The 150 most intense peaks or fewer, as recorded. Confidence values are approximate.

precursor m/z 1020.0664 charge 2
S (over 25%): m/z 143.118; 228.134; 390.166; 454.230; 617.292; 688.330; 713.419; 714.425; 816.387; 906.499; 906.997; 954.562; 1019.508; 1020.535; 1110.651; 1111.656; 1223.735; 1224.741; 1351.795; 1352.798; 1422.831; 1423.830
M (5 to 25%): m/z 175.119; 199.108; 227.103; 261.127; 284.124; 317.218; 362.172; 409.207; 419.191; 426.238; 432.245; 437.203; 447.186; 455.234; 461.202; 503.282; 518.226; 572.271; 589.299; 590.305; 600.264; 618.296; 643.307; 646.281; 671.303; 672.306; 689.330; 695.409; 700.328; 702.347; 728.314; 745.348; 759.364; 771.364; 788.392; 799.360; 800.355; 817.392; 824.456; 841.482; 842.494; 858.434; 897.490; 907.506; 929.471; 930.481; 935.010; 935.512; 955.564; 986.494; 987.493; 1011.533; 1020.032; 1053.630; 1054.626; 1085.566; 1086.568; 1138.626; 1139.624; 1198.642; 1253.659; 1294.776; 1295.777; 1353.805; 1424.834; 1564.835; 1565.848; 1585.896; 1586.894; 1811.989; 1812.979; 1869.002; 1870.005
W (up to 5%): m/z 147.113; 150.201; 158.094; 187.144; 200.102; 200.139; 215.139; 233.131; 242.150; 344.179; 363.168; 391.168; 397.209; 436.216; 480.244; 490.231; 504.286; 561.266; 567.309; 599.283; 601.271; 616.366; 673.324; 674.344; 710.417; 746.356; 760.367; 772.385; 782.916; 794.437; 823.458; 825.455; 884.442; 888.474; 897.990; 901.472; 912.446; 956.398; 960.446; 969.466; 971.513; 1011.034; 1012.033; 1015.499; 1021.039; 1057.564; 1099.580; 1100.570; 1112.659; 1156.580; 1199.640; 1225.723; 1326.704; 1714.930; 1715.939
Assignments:
713.419	y7
1110.651	y11
1351.795	y14
1422.831	y15
954.562	y9
1223.735	y12
1352.798	y14 iso1
1111.656	y11 iso1
454.230	b4
816.387	b8
1423.830	y15 iso1
390.166	internal PEY
906.499	y18(2+)
688.330	b6
1224.741	y12 iso1
617.292	b5
228.134	b2
714.425	y7 iso1
143.118	a1
906.997	y18(2+) iso1
589.299	a5
227.103	internal PE
1585.896	y16
841.482	y8
317.218	y3
461.202	internal PEYA
929.471	b9
1053.630	y10
1294.776	y13
955.564	y9 iso1
824.456	y8-NH3
745.348	b7
1586.894	y16 iso1
503.282	y5
1085.566	b11
432.245	y4
986.494	b10
817.392	b8 iso1
1295.777	y13 iso1
1812.979	y18 iso1
1811.989	y18
284.124	internal GPE
518.226	internal PEYAG
788.392	a8
689.330	b6 iso1
618.296	b5 iso1
1054.626	y10 iso1
907.506	y18(2+) iso2
1869.002	y19
1424.834	y15 iso2
1353.805	y14 iso2
426.238	a4
455.234	b4 iso1
935.512	y19(2+) iso1
930.481	b9 iso1
447.186	internal GPEY
1086.568	b11 iso1
987.493	b10 iso1
897.490	y18-H2O(2+)
695.409	y7-H2O
199.108	internal PE-CO
1198.642	b12
1870.005	y19 iso1
590.305	a5 iso1
935.010	y19(2+)
397.209	internal PLAD
200.139	a2
147.113	y1
825.455	y8-NH3 iso1
901.472	a9
1326.704	b13
1112.659	y11 iso2
746.356	b7 iso1
391.168	internal PEY iso1
200.102	internal AGA
242.150	internal LQ
1057.564	a11
897.990	y18-H2O(2+) iso1
1199.640	b12 iso1
1714.930	y17
436.216	b4-H2O
504.286	y5 iso1
616.366	y6
1715.939	y17 iso1
599.283	b5-H2O
567.309	internal PLADGL
363.168	internal YAGA
Putative peptide: [Carbamidomethyl]-IGPEYAGALGVLQPLADGLK (30%)
Observed mass: 2038.118 Da

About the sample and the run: Conditions of this sample: organism: Synechococcus; treatment: cyanophage infection. Enzyme: trypsin. Acquisition details: instrument Q Exactive, fragmentation HCD.